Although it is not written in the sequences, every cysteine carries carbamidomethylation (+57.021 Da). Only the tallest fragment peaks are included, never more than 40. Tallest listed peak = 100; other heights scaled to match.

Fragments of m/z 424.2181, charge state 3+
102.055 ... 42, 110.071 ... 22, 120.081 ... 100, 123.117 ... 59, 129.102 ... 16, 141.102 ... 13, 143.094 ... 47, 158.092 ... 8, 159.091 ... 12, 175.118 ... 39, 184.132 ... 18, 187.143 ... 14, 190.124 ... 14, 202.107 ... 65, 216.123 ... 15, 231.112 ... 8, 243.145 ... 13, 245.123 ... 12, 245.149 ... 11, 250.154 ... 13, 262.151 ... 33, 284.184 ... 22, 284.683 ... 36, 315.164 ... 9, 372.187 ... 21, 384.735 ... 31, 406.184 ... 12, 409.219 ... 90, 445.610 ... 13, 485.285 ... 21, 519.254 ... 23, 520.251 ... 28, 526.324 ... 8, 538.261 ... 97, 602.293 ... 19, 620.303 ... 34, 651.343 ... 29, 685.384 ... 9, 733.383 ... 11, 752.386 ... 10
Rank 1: K(gg)EFTLEFSR
Reliability: high, 99%
Other candidates: -
Modified residues: a diglycine remnant of ubiquitin on K1
Elemental formula: C57H87N15O18
Monoisotopic mass: 1269.6354 Da
Mass error: -2.3 ppm
Share of listed intensity explained: 54%
Bonds covered: 7 of 8
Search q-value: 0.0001
Precursor neutral mass: 1269.632 Da
Residues the ladder does not order: K1-E2
Fragment annotation:
120.081 F immonium
538.261 y4
409.219 y3
102.055 E immonium
175.118 y1
620.303 b4
262.151 y2
651.343 y5
520.251 y4-H2O
519.254 b3
372.187 b2
602.293 b4-H2O
245.123 y2-NH3
733.383 b5
752.386 y6
158.092 y1-NH3

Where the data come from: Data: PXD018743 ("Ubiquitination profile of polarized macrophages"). The origin of the sample is Mus musculus. Urea lysis, DTT reduction, iodoacetamide alkylation, trypsin digestion, C18 desalting, K-ε-GG antibody enrichment (PTMScan); nanoLC on 30 cm C18 column, Q Exactive Plus data-dependent top 10, positive mode. The proteins had been digested by trypsin. Fragmented using HCD.